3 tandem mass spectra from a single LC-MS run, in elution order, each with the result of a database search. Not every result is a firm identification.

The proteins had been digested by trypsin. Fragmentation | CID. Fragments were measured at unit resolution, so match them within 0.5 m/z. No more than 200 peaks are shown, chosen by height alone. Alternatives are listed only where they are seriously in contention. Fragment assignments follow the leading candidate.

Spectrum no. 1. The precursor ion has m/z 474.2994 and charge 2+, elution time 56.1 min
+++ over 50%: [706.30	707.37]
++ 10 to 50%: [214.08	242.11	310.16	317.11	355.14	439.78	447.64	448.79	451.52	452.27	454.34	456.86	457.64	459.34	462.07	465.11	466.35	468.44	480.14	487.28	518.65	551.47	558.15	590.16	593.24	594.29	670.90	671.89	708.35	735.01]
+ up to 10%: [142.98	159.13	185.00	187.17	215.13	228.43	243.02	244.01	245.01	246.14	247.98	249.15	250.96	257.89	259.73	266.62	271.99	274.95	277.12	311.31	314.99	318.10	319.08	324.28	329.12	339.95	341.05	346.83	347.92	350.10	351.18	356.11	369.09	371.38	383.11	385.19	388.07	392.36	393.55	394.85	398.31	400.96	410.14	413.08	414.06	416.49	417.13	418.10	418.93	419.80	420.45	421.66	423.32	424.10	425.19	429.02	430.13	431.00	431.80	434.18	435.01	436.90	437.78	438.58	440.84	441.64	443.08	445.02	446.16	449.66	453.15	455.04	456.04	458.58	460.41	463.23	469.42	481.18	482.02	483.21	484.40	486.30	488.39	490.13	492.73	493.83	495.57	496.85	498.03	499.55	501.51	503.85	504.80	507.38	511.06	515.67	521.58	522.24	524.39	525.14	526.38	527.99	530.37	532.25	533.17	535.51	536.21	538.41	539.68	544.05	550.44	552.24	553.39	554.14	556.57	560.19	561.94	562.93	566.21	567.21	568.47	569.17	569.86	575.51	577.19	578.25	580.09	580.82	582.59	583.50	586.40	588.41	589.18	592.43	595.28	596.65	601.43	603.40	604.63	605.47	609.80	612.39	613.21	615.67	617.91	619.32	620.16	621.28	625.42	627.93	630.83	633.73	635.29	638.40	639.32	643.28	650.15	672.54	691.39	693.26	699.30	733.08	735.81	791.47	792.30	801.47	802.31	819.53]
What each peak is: a_2 214.08; b_2 242.11; y_2 310.16; b_3 355.14; b_3 13C 356.11; precursor-H2O^2 465.11; y_4 480.14; y_5 593.24; y_5 13C 594.29; b_6 638.40; y_6 706.30; y_6 13C 707.37
Hits:
* (+57.02)-ALILGIYK (weak, 60%)
Measured neutral mass: 946.584 Da

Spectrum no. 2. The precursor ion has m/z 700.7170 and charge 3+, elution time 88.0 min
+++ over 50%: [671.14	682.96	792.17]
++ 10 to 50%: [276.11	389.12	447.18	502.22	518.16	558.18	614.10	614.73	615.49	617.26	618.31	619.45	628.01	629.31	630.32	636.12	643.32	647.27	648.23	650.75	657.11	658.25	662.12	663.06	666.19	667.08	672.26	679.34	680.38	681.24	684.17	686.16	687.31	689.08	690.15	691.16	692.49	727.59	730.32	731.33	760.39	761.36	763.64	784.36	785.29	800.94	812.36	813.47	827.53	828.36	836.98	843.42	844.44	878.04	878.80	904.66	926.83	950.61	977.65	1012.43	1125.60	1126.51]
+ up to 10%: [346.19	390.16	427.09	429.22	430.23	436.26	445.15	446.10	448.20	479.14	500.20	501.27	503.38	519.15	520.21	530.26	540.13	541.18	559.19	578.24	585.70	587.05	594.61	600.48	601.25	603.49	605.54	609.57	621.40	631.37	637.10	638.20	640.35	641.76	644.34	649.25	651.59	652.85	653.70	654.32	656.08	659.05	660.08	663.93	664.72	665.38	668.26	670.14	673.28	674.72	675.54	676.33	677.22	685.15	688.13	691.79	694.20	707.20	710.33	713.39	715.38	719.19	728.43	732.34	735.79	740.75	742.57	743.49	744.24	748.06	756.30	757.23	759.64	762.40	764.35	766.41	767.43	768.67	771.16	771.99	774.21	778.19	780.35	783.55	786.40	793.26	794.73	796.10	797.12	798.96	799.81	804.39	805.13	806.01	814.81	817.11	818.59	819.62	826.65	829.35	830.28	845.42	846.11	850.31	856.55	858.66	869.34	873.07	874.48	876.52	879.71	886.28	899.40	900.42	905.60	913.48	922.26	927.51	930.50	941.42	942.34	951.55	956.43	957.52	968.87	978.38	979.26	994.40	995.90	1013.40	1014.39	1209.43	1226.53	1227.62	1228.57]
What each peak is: y_3 346.19; y_4 447.18; y_4 13C 448.20; y_9^2 502.22; y_5 518.16; y_5 13C 519.15; y_6-H2O 629.31; a_6 643.32; y_6 647.27; b_11^2 or b_6 671.14; b_12^2 727.59; y_7 760.39; y_7 13C 761.36; b_7 784.36; b_7 13C 785.29; b_13^2 792.17; b_14^2 827.53; b_15^2 878.04; b_16-H2O^2 904.66; b_17^2 977.65
Hits:
* (+57.02)-LSEVANLWKELLEATAQK (very weak, 30%)
* LSEVANLWK(+57.02)ELLEATAQK (very weak, 20%)
* LSEVANLWKE(+57.02)LLEATAQK (very weak, 20%)
The doubt is over which residue is modified.
Measured neutral mass: 2099.129 Da

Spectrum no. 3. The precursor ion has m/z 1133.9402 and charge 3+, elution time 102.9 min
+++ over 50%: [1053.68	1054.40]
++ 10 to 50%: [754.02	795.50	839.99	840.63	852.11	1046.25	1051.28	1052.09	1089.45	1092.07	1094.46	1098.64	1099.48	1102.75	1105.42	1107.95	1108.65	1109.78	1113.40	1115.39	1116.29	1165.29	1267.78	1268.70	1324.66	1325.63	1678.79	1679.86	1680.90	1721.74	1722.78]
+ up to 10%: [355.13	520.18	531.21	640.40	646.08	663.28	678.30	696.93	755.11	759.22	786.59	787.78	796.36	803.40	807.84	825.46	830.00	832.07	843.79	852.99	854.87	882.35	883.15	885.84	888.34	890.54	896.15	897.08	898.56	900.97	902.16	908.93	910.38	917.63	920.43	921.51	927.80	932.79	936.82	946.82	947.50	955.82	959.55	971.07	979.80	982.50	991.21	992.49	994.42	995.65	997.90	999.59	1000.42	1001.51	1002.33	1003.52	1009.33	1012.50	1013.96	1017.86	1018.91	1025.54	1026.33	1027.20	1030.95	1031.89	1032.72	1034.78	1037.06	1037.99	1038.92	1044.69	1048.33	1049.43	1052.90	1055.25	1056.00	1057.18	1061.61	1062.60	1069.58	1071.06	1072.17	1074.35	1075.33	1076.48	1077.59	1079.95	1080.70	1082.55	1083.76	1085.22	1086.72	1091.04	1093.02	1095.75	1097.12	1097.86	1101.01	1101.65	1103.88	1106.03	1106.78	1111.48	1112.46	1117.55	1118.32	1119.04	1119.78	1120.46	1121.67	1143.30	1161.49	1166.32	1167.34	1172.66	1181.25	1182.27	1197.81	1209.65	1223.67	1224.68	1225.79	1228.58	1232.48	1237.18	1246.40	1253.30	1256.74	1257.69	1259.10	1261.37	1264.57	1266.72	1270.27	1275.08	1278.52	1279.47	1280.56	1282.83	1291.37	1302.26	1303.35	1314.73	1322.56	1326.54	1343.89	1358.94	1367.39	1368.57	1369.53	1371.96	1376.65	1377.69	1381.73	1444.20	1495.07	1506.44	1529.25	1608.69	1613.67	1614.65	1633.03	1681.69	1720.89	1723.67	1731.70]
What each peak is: y_16^2 897.08; y_9 1054.40; y_9 13C 1055.25; y_20^2 1105.42
Hits:
* DAIRAQTAYTVMAITGMAIDNHLLALRELAR via the M+1 peak (very weak, 35%)
Measured neutral mass: 3398.799 Da (M+1 peak)